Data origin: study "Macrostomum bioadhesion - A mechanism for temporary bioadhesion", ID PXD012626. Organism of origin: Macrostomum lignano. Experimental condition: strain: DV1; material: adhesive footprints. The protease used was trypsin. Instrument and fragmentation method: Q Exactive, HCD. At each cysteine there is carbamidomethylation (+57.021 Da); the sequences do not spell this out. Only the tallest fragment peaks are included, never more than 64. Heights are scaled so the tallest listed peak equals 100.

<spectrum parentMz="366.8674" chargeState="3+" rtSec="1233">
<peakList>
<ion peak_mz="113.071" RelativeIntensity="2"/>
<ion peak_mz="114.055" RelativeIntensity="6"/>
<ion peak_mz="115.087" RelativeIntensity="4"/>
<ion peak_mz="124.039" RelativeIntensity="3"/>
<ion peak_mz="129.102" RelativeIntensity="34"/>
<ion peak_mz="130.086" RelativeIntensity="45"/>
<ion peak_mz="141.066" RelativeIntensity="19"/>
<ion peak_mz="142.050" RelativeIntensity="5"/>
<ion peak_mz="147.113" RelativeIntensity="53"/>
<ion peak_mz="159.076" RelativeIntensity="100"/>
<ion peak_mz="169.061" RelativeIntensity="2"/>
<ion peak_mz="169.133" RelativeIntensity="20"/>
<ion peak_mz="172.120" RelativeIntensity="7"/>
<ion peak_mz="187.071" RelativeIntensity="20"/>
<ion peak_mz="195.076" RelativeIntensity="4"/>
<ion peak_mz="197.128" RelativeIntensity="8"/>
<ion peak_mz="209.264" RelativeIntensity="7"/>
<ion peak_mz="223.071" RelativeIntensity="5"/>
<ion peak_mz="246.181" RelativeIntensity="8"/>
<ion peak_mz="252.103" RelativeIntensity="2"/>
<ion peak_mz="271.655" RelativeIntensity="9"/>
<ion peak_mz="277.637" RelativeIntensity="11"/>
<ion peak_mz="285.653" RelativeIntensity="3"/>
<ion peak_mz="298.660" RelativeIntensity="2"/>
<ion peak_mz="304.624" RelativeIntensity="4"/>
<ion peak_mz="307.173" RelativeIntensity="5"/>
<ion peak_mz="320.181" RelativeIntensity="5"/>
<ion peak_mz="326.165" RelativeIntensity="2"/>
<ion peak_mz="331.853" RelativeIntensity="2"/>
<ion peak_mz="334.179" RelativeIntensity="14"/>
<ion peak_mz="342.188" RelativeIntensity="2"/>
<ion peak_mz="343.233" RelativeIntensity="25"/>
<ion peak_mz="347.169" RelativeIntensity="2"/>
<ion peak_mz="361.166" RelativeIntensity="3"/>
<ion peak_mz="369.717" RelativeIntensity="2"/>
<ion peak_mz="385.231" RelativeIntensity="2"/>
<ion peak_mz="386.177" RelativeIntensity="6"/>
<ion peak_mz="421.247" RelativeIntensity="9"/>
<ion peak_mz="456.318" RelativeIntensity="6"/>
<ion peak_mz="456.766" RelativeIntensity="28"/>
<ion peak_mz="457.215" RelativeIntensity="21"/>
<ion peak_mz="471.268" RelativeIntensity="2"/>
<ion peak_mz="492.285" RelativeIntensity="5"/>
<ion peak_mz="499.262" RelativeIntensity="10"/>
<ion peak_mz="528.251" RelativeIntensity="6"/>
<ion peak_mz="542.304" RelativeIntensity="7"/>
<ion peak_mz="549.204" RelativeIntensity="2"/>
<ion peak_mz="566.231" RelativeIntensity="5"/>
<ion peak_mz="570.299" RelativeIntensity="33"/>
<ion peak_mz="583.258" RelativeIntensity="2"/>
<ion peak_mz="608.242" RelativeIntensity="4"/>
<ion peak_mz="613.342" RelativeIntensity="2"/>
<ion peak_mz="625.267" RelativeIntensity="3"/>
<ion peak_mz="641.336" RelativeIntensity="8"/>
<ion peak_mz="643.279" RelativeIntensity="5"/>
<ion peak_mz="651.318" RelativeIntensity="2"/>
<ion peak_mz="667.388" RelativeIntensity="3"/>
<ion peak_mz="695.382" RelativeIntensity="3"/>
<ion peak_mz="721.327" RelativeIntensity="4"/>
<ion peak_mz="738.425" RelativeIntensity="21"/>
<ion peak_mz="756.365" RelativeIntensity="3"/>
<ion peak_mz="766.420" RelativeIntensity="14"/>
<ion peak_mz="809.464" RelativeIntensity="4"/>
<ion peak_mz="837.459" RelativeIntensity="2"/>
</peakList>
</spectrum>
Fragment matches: y1 147.113, y2 246.181, y3 343.233, y3 2+ 172.120, y4 456.318, y7 2+ 421.247, y8 2+ 456.766, y9 2+ 492.285, b2 187.071, b5 528.251, b6 643.279, b7 756.365, y1-H2O 129.102, y1-NH3 130.086, b2-H2O 169.061, b6-H2O 625.267, a2 159.076, int PV-CO 169.133, int PV 197.128, int ANR 342.188, int NRD 386.177, int ANRD 457.215, int NRDL 499.262
Matches: {"DAANRDLPVK": 0.99}
PTMs: none
Elemental formula: C46H79N15O16
Theoretical neutral mass: 1097.5829 Da
Precursor error: -2.3 ppm
Explained intensity: 64%